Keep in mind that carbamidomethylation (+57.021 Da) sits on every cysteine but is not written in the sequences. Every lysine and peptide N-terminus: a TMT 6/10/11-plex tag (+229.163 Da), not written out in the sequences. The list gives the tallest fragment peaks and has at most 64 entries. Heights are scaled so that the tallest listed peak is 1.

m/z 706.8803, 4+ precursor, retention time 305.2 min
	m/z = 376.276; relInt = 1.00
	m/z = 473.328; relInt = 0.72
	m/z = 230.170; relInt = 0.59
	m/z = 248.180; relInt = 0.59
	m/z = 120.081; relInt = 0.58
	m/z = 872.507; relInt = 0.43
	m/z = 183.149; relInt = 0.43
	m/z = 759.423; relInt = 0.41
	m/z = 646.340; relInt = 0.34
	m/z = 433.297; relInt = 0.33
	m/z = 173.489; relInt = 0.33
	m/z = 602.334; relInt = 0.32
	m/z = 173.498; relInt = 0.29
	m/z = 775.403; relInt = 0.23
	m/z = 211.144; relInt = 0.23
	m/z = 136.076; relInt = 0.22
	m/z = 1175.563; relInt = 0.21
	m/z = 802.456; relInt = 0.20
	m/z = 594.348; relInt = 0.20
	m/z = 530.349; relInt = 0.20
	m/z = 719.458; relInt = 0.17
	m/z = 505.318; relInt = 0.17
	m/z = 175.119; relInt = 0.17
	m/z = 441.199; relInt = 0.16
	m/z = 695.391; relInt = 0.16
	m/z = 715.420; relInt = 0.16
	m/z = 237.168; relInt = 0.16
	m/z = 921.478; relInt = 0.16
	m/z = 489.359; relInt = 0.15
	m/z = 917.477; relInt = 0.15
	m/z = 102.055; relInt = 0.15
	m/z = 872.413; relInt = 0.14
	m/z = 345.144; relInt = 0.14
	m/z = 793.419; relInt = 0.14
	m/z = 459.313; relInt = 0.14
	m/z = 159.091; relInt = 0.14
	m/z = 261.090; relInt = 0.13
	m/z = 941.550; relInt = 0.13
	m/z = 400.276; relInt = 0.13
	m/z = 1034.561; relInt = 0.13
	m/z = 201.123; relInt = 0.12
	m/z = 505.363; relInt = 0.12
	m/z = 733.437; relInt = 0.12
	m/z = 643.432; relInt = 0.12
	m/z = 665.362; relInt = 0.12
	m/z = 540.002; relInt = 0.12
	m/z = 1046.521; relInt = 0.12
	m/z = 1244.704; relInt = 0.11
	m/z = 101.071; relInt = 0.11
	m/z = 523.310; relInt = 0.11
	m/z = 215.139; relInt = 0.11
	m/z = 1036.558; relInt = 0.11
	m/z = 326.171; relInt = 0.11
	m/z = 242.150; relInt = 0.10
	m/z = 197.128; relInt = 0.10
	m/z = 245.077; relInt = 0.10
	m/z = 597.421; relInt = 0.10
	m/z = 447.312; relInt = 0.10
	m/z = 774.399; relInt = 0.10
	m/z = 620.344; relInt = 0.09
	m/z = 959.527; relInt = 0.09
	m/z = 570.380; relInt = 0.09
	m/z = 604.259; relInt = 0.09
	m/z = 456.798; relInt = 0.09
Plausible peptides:
- SLGDISDEELLLPIDDYLAM[Oxidation]K [90%]
Formula: C120[13C]8H208N24[15N]2O42S | Precursor error: +1.8 ppm | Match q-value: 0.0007 | Neutral mass: 2823.492 Da
Interpreted peaks:
	m/z = 376.276; relInt = 1.00; id = y1+
	m/z = 473.328; relInt = 0.72; id = ?
	m/z = 230.170; relInt = 0.59; id = tag ion
	m/z = 248.180; relInt = 0.59; id = ?
	m/z = 120.081; relInt = 0.58; id = ?
	m/z = 872.507; relInt = 0.43; id = ?
	m/z = 183.149; relInt = 0.43; id = ?
	m/z = 759.423; relInt = 0.41; id = ?
	m/z = 646.340; relInt = 0.34; id = ?
	m/z = 433.297; relInt = 0.33; id = ?
	m/z = 173.489; relInt = 0.33; id = ?
	m/z = 602.334; relInt = 0.32; id = b4+
	m/z = 173.498; relInt = 0.29; id = ?
	m/z = 775.403; relInt = 0.23; id = ?
	m/z = 211.144; relInt = 0.23; id = ?
	m/z = 136.076; relInt = 0.22; id = immonium Y
	m/z = 1175.563; relInt = 0.21; id = b9+
	m/z = 802.456; relInt = 0.20; id = b6+
	m/z = 594.348; relInt = 0.20; id = y3+
	m/z = 530.349; relInt = 0.20; id = y3-CH4SO+
	m/z = 719.458; relInt = 0.17; id = ?
	m/z = 505.318; relInt = 0.17; id = ?
	m/z = 175.119; relInt = 0.17; id = ?
	m/z = 441.199; relInt = 0.16; id = PIDD internal
	m/z = 695.391; relInt = 0.16; id = ?
	m/z = 715.420; relInt = 0.16; id = b5+
	m/z = 237.168; relInt = 0.16; id = ?
	m/z = 921.478; relInt = 0.16; id = ?
	m/z = 489.359; relInt = 0.15; id = ?
	m/z = 917.477; relInt = 0.15; id = b7+
	m/z = 102.055; relInt = 0.15; id = immonium E
	m/z = 872.413; relInt = 0.14; id = ?
	m/z = 345.144; relInt = 0.14; id = ?
	m/z = 793.419; relInt = 0.14; id = ?
	m/z = 459.313; relInt = 0.14; id = a3+
	m/z = 159.091; relInt = 0.14; id = ?
	m/z = 261.090; relInt = 0.13; id = ?
	m/z = 941.550; relInt = 0.13; id = ?
	m/z = 400.276; relInt = 0.13; id = ?
	m/z = 1034.561; relInt = 0.13; id = ?
	m/z = 201.123; relInt = 0.12; id = ?
	m/z = 505.363; relInt = 0.12; id = ?
	m/z = 733.437; relInt = 0.12; id = ?
	m/z = 643.432; relInt = 0.12; id = y4-CH4SO+
	m/z = 665.362; relInt = 0.12; id = ?
	m/z = 540.002; relInt = 0.12; id = ?
	m/z = 1046.521; relInt = 0.12; id = b8+
	m/z = 1244.704; relInt = 0.11; id = ?
	m/z = 101.071; relInt = 0.11; id = ?
	m/z = 523.310; relInt = 0.11; id = y2+
	m/z = 215.139; relInt = 0.11; id = ?
	m/z = 1036.558; relInt = 0.11; id = ?
	m/z = 326.171; relInt = 0.11; id = PID internal
	m/z = 242.150; relInt = 0.10; id = ?
	m/z = 197.128; relInt = 0.10; id = ?
	m/z = 245.077; relInt = 0.10; id = ?
	m/z = 597.421; relInt = 0.10; id = ?
	m/z = 447.312; relInt = 0.10; id = ?
	m/z = 774.399; relInt = 0.10; id = ?
	m/z = 620.344; relInt = 0.09; id = ?
	m/z = 959.527; relInt = 0.09; id = ?
	m/z = 570.380; relInt = 0.09; id = ?
	m/z = 604.259; relInt = 0.09; id = PIDDY internal
	m/z = 456.798; relInt = 0.09; id = ?

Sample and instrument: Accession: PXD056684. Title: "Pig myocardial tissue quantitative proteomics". The sample originates from Sus scrofa domesticus. Conditions of this sample: strain: Large White; material: myocardial tissue. Enzyme: trypsin. Spectra were acquired by HCD fragmentation; the instrument was Orbitrap Fusion.